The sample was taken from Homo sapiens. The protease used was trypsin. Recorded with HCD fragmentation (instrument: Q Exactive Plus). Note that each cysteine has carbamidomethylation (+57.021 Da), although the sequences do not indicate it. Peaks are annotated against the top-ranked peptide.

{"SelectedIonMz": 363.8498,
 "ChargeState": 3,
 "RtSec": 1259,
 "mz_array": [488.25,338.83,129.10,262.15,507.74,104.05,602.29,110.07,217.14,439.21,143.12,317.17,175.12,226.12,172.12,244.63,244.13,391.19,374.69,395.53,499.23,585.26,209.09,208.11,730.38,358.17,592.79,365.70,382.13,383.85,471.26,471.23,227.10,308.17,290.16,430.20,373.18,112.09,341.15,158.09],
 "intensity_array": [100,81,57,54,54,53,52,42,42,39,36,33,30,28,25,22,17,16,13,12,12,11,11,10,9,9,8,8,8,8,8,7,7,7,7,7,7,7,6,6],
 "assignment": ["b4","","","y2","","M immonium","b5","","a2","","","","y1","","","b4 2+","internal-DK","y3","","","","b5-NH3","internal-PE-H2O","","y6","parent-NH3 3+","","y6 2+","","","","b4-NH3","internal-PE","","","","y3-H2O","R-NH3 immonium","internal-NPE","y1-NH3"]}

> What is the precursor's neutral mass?
It is 1088.528 Da, since (m/z − 1.00728) × 3 gives that value.

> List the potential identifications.
- MLDKNPESR | 99%

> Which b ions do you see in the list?
b4 and b5.

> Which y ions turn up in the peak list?
y1, y2, y3 and y6.